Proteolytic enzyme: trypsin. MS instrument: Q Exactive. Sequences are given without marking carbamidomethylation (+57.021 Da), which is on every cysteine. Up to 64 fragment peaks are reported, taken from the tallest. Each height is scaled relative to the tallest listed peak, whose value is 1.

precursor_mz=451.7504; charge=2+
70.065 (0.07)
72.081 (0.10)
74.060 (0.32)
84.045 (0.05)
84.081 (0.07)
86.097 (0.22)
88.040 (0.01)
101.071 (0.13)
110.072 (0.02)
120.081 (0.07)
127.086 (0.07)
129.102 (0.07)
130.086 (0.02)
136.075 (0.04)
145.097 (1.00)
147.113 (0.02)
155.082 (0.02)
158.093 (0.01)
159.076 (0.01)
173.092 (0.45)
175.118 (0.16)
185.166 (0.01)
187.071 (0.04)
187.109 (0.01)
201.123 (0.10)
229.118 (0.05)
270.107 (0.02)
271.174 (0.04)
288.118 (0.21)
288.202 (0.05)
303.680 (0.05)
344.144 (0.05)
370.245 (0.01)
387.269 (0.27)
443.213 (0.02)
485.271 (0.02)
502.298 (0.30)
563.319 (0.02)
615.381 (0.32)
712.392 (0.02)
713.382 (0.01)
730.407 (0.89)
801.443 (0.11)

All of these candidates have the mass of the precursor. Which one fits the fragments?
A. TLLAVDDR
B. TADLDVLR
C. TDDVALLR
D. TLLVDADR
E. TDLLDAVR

Final answer: B, TADLDVLR.

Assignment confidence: 99%
Assigned peaks:
- 72.081: imm(V)
- 74.060: a1
- 86.097: imm(L/I)
- 88.040: imm(D)
- 145.097: a2
- 155.082: b2-H2O
- 158.093: y1-NH3
- 159.076: internal AD-CO
- 173.092: b2
- 175.118: y1
- 187.071: internal AD
- 201.123: internal DL-CO
- 229.118: internal DL
- 270.107: b3-H2O
- 271.174: y2-NH3
- 288.118: b3
- 288.202: y2
- 344.144: internal DLD
- 370.245: y3-NH3
- 387.269: y3
- 443.213: internal DLDV
- 485.271: y4-NH3
- 502.298: y4
- 615.381: y5
- 712.392: y6-H2O
- 713.382: y6-NH3
- 730.407: y6
- 801.443: y7